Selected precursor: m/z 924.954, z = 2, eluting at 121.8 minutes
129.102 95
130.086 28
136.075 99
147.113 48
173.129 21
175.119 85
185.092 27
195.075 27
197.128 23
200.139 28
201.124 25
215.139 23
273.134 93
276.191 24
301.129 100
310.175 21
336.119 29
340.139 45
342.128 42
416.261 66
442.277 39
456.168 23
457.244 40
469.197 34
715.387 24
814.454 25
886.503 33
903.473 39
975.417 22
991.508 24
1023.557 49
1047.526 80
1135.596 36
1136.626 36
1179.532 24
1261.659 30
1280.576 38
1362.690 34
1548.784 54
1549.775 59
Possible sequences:
#1 HYWTTIGSPQFDALGR | fairly high, 90%
Mods: none; Bonds covered: 7 of 15; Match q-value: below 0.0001; Stretches of unproven order: H1-Y2, T5-I6, G7-S8, P9-D12, A13-G15
Marked peaks:
ion	m/z
y1	175.119
y4	416.261
y8	903.473
y10	1047.526
y12	1261.659
y13	1362.690
y14	1548.784
b2	301.129
b3-H2O	469.197
a2	273.134
SP internal	185.092
TI-H2O internal	197.128
TI internal	215.139
Y immonium	136.075
y14 M+1	1549.775

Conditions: Sample origin: Schistosoma mansoni. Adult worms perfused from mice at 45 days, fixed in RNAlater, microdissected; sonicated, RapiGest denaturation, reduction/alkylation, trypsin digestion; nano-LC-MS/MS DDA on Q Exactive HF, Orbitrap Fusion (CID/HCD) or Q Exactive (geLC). Conditions of this sample: material: male head; time: adult, 45 days after mouse infection; sex: male. Digestion enzyme: trypsin.